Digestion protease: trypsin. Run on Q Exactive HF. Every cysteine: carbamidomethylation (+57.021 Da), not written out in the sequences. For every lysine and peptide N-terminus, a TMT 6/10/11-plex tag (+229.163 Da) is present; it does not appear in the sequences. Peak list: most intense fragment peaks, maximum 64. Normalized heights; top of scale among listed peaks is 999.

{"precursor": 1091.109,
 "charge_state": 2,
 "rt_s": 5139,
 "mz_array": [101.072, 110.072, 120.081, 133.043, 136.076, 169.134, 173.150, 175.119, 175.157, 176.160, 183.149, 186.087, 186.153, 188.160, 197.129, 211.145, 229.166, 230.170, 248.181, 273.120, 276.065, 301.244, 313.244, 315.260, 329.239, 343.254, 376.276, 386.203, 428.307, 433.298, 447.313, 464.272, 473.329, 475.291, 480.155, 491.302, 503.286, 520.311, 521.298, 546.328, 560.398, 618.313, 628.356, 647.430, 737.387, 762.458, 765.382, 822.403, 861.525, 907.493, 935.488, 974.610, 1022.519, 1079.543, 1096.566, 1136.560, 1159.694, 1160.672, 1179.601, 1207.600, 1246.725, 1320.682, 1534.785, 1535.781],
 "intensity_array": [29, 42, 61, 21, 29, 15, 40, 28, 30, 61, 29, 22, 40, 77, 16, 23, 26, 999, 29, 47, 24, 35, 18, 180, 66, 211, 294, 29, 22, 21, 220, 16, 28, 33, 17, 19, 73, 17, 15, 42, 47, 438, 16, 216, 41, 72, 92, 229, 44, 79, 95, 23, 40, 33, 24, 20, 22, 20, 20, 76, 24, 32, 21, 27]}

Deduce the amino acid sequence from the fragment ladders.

For the precursor at m/z 1091.109 in charge state 2+, the neutral mass is 2180.203 Da.

With water plus a proton (19.018) as the starting point, the y ladder from the C-terminus reads:
y1 376.276: +357.258 = K(+229.16)
y2 447.313: +71.037 = A
y3 560.398: +113.085 = L/I
y4 647.430: +87.032 = S
y5 762.458: +115.028 = D
y6 861.525: +99.067 = V
y7 974.610: +113.085 = L/I
y9 1159.694: +185.084 = possibly A + N, or G + Q (order not shown)
y10 1246.725: +87.031 = S
Final y -> MH+: 934.49 = a gap of unknown composition

The b ions, taken from the N-terminus, build up from a proton (1.007):
b1 343.254: +342.247 = L/I with the terminal +229.16
b2 503.286: +160.032 = C(+57.02)
b3 618.313: +115.027 = D
b4 765.382: +147.069 = F
b5 822.403: +57.021 = G
b6 935.488: +113.085 = L/I
b7 1022.519: +87.031 = S
b8 1079.543: +57.024 = G
b9 1207.600: +128.057 = Q
b10 1320.682: +113.082 = L/I
b12 1534.785: +214.103 = possibly D + V (order not shown)

Assigned peptide LCDFGISGQLVDSIAK, theoretical mass 2180.192 Da. Note that the steps do not separate L from I.

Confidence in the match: near certain
Marked peaks: 376.276 [y1], 447.313 [y2], 560.398 [y3], 647.430 [y4], 762.458 [y5], 861.525 [y6], 974.610 [y7], 1159.694 [y9], 1246.725 [y10], 343.254 [b1], 503.286 [b2], 618.313 [b3], 765.382 [b4], 822.403 [b5], 935.488 [b6], 1022.519 [b7], 1079.543 [b8], 1207.600 [b9], 1320.682 [b10], 1534.785 [b12], 315.260 [a1], 475.291 [a2], 737.387 [a4], 907.493 [a6], 1179.601 [a9], 186.087 [internal GQ], 273.120 [internal SGQ], 276.065 [internal CD], 386.203 [internal ISGQ], 480.155 [internal CDFG], 101.072 [immonium Q], 120.081 [immonium F], 133.043 [immonium C(cam)], 230.170 [cleaved tag], 1535.781 [b12 13C]